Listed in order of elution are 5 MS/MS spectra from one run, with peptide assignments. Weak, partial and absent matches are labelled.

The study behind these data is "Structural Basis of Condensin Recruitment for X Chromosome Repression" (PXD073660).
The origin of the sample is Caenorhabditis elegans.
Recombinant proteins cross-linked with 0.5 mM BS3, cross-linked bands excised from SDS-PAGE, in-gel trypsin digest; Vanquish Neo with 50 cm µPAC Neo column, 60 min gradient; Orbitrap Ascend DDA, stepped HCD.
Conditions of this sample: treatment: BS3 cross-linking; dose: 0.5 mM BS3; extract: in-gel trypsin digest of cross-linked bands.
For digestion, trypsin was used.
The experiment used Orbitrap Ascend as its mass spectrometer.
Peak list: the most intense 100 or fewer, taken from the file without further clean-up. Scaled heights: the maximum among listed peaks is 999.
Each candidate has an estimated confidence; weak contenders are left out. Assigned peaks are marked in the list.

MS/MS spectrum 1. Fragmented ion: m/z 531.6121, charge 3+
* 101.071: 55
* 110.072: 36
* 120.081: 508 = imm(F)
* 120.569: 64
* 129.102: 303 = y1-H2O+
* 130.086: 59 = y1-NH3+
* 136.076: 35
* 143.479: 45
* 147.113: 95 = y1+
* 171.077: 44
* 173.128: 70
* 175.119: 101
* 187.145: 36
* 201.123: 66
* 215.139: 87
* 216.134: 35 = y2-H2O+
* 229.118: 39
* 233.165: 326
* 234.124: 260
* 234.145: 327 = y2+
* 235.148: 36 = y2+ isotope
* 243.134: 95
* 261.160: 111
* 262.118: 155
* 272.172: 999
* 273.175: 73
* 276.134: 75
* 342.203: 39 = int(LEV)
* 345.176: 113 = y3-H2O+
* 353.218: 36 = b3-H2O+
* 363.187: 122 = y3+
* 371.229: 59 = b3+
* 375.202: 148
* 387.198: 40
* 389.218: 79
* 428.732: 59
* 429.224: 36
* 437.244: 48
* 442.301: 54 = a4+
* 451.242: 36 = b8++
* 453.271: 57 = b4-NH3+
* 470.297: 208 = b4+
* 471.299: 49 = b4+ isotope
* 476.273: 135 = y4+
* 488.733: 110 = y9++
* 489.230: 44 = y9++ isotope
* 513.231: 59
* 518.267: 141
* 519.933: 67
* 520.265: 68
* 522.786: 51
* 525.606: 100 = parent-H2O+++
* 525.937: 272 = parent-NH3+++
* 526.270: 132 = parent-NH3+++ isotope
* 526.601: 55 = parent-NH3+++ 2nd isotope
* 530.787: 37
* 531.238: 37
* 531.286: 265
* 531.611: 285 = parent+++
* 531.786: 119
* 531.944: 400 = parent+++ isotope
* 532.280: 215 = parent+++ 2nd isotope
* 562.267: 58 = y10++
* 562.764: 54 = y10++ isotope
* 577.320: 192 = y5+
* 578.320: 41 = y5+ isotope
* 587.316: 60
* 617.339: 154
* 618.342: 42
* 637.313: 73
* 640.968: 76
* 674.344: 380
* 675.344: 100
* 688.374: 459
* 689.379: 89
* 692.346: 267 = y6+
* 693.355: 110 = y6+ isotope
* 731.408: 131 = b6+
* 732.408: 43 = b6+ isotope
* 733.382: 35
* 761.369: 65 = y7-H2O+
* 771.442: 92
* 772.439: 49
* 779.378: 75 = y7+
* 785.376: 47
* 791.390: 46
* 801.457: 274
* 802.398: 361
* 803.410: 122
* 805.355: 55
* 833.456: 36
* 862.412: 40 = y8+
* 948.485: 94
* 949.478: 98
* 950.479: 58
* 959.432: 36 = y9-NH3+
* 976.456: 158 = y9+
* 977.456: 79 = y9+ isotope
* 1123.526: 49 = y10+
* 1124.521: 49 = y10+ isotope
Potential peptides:
  KLEVFNT(-18.01)SDTLESK (85%)
  KLEVFNTS(-18.01)DTLESK (5%)
Same sequence; the site is what is uncertain.
Bonds covered: 11 of 13

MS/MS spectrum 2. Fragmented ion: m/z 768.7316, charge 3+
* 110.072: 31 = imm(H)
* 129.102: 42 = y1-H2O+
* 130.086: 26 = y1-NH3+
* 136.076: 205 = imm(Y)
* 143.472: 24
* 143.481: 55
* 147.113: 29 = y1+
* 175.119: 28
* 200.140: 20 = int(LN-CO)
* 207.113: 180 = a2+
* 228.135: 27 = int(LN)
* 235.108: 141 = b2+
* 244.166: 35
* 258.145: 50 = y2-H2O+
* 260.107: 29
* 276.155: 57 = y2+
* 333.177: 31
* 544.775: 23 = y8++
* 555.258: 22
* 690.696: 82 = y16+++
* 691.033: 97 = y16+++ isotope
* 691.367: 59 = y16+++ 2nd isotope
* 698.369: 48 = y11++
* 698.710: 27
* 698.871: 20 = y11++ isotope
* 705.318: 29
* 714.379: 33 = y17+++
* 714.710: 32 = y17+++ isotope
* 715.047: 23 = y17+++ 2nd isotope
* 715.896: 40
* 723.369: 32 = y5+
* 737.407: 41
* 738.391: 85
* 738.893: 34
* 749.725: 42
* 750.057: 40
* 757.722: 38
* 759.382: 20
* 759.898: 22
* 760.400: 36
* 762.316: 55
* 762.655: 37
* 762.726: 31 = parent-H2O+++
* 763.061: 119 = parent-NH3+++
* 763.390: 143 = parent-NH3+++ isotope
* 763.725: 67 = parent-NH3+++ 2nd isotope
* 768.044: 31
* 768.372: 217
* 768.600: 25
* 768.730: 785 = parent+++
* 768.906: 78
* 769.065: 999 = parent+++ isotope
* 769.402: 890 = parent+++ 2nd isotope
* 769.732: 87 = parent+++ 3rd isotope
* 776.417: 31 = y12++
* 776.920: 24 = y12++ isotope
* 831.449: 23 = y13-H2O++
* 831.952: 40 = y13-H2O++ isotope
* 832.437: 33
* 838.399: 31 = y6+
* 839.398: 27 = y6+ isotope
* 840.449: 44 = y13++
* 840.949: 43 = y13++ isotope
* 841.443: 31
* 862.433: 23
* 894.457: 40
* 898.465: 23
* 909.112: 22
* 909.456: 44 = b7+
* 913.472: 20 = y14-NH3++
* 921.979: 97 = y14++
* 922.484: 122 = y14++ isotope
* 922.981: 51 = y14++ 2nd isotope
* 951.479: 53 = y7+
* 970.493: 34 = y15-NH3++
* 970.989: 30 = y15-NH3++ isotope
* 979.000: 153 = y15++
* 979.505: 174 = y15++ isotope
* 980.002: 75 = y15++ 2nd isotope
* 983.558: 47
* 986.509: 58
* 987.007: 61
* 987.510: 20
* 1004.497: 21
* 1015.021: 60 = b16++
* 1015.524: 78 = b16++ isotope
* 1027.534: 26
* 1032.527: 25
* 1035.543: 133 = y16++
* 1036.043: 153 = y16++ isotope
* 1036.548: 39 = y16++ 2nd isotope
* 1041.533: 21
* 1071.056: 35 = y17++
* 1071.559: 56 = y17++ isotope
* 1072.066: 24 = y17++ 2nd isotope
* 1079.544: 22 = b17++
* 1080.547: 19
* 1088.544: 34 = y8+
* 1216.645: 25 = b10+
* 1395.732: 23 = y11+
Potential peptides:
  YALNYQRPPLHIDKFD(+57.02)EK (40%)
  YALNYQRPPLHIDKFDE(+57.02)K (30%)
  YALNYQRPPLHIDK(+57.02)FDEK (5%)
Same sequence; the site is what is uncertain.

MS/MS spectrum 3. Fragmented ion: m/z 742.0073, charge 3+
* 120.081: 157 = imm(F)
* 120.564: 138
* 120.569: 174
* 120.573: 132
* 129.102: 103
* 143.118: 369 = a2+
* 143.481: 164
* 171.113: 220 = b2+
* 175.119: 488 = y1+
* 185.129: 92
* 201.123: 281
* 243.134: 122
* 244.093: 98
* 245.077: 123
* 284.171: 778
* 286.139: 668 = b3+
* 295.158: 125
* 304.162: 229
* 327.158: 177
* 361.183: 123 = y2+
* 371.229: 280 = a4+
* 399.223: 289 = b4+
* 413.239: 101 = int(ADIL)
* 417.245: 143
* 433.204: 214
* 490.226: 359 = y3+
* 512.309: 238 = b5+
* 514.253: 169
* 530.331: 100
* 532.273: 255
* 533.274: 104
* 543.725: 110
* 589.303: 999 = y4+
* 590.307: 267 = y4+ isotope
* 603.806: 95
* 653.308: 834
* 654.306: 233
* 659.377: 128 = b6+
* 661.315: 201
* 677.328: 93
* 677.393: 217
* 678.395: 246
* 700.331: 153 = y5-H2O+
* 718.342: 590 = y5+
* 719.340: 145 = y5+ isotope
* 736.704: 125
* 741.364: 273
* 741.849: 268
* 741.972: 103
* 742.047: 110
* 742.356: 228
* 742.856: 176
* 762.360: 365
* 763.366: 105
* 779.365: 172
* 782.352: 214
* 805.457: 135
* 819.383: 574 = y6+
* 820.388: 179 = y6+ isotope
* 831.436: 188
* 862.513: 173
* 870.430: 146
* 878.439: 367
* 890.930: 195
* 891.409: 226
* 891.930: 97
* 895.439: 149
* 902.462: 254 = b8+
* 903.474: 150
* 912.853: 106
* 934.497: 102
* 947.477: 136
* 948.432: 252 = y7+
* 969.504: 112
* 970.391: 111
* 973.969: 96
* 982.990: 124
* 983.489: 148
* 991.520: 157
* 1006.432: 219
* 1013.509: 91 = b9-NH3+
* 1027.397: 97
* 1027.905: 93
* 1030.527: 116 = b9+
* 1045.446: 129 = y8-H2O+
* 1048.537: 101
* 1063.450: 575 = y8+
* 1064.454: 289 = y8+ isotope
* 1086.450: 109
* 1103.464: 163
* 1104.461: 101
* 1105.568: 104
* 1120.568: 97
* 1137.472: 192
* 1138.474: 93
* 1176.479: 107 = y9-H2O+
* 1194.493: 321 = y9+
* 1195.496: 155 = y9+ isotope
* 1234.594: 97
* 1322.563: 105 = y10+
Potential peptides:
  VADILFNEQMDETEVEE(+57.02)R (20%)
  VADILFNEQMDETE(+57.02)VEER (20%)
  VADILFNEQMDETEVE(+57.02)ER (20%)
  VADILFNEQMDE(+57.02)TEVEER (15%)
Same sequence; the site is what is uncertain.

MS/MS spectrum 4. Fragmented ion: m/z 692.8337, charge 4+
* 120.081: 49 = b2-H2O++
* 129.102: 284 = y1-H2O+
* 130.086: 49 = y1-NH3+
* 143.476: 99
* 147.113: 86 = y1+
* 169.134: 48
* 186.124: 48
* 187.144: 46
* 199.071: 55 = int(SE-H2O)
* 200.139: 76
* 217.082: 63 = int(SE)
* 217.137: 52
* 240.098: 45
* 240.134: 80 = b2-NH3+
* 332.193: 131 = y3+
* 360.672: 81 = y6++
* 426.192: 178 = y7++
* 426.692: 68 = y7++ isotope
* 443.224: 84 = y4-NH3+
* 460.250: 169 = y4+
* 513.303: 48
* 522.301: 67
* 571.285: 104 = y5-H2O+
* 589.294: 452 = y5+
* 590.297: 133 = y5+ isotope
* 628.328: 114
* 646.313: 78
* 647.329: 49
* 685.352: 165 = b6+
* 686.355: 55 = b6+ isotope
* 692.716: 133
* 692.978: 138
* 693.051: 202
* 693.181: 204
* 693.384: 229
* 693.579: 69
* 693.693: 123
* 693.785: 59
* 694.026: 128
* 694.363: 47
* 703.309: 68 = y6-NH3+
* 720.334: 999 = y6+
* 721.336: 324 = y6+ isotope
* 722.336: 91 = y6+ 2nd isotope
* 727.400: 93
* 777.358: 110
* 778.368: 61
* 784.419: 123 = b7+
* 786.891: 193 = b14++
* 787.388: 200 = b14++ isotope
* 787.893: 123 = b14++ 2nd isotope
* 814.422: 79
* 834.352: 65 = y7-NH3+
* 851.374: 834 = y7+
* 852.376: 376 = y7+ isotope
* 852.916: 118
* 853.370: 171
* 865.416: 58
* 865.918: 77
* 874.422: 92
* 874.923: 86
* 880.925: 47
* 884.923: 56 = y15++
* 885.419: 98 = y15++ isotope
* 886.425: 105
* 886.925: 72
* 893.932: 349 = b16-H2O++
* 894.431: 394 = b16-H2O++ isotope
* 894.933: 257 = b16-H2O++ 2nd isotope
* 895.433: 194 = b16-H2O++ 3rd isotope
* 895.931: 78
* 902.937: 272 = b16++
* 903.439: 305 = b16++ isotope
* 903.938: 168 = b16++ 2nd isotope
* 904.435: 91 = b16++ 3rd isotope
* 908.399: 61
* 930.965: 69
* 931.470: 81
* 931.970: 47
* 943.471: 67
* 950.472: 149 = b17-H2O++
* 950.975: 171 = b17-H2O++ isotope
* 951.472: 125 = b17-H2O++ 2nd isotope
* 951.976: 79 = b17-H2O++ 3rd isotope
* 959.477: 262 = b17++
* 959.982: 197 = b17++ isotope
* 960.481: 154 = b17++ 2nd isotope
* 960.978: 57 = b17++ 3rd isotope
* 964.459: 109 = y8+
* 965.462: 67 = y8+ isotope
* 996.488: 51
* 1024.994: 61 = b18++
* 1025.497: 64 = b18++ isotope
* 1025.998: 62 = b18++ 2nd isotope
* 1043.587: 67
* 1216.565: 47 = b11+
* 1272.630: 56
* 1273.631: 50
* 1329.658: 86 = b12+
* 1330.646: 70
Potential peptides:
  AK(+57.02)AELDVSESELKDMTIMMEQGQK (35%)
  (+57.02)-AKAELDVSESELKDMTIMMEQGQK (15%)
  AKAE(+57.02)LDVSESELKDMTIMMEQGQK (10%)
  AKAELD(+57.02)VSESELKDMTIMMEQGQK (5%)
Same sequence; the site is what is uncertain.

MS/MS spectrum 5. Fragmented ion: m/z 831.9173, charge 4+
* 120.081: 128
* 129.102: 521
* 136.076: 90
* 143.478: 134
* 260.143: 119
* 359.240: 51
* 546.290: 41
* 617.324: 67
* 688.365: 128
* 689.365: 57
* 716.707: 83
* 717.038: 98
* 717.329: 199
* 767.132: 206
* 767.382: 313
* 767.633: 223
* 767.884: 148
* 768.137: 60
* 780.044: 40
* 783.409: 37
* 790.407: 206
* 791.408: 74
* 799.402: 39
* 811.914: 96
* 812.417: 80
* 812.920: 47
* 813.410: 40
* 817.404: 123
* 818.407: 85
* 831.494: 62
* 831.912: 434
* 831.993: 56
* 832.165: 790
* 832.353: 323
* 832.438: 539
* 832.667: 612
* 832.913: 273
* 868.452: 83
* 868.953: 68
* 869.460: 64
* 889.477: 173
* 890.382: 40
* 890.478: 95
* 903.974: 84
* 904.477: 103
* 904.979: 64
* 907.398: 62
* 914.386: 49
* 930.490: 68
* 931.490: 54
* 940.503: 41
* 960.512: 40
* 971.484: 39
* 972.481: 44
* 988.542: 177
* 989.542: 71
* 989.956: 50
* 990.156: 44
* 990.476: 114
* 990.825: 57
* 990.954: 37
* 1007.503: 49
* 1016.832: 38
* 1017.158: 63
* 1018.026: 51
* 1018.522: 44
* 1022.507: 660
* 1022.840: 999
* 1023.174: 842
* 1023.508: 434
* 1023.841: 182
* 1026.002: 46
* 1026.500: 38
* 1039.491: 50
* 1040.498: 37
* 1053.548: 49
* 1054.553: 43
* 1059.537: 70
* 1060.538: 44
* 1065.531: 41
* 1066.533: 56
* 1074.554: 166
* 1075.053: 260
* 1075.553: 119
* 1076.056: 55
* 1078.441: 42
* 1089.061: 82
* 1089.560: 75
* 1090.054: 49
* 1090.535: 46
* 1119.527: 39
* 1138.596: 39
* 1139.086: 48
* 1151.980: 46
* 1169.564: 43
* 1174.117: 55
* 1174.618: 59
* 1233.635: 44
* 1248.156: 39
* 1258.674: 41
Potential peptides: none found